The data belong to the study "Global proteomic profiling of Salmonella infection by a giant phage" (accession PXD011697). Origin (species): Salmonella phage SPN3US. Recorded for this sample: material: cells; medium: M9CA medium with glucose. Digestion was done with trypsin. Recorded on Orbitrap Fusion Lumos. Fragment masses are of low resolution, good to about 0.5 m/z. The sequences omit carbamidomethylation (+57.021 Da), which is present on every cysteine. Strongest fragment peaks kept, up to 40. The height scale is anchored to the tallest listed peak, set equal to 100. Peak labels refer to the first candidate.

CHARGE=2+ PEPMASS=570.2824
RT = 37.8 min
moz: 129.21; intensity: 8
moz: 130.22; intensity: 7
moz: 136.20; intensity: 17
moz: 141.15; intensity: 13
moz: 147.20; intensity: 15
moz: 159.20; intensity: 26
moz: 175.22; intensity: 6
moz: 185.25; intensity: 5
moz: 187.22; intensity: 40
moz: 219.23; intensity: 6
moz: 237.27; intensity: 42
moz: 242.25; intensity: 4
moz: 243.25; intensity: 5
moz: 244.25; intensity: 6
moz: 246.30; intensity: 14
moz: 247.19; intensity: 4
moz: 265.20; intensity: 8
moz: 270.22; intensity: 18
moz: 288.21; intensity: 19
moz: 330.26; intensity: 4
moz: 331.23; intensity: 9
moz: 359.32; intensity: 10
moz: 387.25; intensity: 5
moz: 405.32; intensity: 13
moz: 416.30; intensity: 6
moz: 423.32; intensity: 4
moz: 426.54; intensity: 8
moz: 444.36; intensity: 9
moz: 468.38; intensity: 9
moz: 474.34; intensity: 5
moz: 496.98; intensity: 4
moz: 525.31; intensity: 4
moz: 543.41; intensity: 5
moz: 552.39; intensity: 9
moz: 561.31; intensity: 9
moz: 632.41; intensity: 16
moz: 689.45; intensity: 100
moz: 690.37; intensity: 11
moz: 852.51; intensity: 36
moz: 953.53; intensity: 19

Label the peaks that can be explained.
689.45 is y7, 187.22 is b2, 852.51 is y8, 159.20 is a2, 288.21 is b3, 953.53 is y9, 270.22 is b3-H2O, 136.20 is immonium Y, 632.41 is y6, 147.20 is y1, 246.30 is y2, 690.37 is y7+i, 359.32 is y3, 561.31 is parent-H2O^2, 468.38 is y9-H2O^2, 129.21 is y1-H2O, 474.34 is y4, 423.32 is a4

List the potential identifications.
GETYGGTDIVK
How sure: very high, 99%

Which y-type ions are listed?
y1, y2, y3, y4, y6, y7, y8 and y9.

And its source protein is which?
Putative virion structural protein 26 (SPN3US_0259, G5DF02), residues 300 to 310.